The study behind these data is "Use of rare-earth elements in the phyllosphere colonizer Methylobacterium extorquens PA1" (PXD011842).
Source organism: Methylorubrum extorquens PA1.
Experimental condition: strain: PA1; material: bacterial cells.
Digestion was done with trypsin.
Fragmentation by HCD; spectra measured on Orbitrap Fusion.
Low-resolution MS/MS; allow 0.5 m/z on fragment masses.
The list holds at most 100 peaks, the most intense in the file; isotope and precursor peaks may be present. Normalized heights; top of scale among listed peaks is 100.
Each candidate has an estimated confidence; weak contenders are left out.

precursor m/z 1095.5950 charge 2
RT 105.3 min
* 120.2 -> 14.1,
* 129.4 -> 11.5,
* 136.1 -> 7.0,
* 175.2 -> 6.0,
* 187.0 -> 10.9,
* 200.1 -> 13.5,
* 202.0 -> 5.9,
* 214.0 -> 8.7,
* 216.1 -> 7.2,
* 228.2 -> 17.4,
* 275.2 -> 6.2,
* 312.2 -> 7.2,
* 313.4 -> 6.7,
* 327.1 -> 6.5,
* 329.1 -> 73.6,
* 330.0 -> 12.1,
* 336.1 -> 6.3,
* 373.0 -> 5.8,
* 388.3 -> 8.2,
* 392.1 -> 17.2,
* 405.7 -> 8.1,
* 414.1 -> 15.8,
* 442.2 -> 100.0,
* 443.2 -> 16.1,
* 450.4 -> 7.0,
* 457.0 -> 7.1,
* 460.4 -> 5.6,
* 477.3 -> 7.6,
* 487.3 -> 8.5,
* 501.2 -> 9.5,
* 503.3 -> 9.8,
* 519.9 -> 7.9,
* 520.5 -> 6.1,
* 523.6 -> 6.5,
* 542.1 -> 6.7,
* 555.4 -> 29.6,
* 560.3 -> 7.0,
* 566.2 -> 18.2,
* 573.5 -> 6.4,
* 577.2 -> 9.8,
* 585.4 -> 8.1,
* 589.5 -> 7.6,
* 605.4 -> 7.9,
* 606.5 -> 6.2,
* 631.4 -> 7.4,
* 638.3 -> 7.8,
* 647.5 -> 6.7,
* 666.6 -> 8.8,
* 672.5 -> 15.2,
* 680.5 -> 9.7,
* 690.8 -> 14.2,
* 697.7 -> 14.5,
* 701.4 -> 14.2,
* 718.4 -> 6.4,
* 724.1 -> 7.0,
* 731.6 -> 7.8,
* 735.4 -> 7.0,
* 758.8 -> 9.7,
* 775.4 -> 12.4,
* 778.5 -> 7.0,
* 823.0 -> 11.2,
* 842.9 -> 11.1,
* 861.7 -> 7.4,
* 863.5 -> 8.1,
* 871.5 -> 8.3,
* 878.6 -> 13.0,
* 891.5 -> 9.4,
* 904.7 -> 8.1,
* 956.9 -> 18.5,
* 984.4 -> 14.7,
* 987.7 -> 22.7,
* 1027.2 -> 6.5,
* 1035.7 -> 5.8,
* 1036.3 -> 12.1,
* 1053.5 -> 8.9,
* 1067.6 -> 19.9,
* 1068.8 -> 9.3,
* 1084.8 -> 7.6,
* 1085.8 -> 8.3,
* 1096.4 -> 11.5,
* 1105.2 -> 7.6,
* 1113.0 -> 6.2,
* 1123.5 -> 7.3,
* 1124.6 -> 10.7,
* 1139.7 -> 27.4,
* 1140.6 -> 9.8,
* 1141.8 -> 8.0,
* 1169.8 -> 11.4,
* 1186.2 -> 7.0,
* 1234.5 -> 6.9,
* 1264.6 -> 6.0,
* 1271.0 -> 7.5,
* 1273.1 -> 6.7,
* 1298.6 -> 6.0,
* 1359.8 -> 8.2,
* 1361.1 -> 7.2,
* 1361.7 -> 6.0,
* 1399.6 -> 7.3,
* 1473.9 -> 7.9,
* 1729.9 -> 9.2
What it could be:
1. DVNLIYLGYPDLNQALLQK	99%
PTMs: none
Elemental formula: C101H160N24O30
Theoretical neutral mass: 2189.1732 Da
Mass error: +1.0 ppm
Cleavages seen: 9 of 18
Ions assigned:
mz,ion
275.2,y2
388.3,y3
501.2,y4
1139.7,y10
1359.8,y12
680.5,y12++
329.1,b3
442.2,b4
555.4,b5
718.4,b6
312.2,b3-NH3
701.4,b6-NH3
871.5,b8-NH3
1473.9,b13-NH3
187.0,a2
414.1,a4
136.1,imm Y
443.2,b4 iso1
1140.6,y10 iso1